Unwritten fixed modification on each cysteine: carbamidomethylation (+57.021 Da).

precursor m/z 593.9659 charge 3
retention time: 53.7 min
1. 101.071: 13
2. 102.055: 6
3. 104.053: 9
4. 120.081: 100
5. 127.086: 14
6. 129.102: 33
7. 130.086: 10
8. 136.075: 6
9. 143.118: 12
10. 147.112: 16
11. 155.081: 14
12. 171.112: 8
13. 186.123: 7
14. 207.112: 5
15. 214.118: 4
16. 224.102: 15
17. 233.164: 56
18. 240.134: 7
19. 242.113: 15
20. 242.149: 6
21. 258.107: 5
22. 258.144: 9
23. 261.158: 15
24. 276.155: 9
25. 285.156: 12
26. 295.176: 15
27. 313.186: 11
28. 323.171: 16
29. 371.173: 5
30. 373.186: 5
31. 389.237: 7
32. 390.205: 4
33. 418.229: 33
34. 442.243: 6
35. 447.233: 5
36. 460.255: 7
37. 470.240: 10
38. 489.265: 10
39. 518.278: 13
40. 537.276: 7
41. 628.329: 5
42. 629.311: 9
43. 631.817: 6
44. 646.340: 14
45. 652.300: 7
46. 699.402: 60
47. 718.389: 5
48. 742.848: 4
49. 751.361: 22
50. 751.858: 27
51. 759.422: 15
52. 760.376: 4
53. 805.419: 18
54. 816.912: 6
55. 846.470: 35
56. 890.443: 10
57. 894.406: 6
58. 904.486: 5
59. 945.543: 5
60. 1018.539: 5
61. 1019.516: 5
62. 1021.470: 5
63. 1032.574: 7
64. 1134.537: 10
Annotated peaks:
147.112	y1 +K
276.155	y2 +E
389.237	y3 +L
518.278	y4 +E
646.340	y5 +Q
759.422	y6 +L
1019.516	y8 +EM
760.376	y12^2+
816.912	y13^2+ +L
261.158	b2 +FL
890.443	b7
1021.470	b8 +M
1134.537	b9 +L
631.817	b10^2+ +Q
129.102	y1-H2O
130.086	y1-NH3
258.144	y2-H2O
628.329	y5-H2O
629.311	y5-NH3
751.361	y12-H2O^2+
751.858	y12-NH3^2+
233.164	a2
242.149	internal-LQ
258.107	internal-QE
101.071	imm Q
102.055	imm E
104.053	imm M
120.081	imm F
Top hit: FLQEKDEMLQELEK (prob. 0.99)
PTMs: none | Calculated mass: 1778.8761 Da | Bond coverage: 10 of 13 | From protein: Polyamine-modulated factor 1-binding protein 1 (PMFBP1, Q8TBY8) | Taxon: Homo sapiens | Residues whose order the peaks leave open: Q3-D6

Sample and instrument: Origin (species): Homo sapiens. Recorded for this sample: material: ejaculated spermatozoa. The proteins were cleaved with trypsin. The experiment used HCD for fragmentation.